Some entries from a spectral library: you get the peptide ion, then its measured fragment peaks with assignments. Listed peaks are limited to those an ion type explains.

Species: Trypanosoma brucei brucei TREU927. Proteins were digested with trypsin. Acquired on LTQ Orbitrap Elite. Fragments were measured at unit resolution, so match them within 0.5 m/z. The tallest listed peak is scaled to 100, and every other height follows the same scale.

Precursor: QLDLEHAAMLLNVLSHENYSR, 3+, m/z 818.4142
403.50 12 y6++
503.40 19 y8++
539.41 13 y4
666.58 47 y11++
668.33 42 y5
716.17 69 b13-H2O++
725.09 11 b13++
805.44 50 y6
824.24 18 y14++
859.70 46 y15++
884.64 14 b16-H2O++
892.47 82 y7
928.30 100 y16++
992.74 62 y17++
1005.52 62 y8
1006.69 39 y8 iso1
1096.87 44 b19++
1104.70 12 y9
1106.79 79 y19++
Match probability: 99%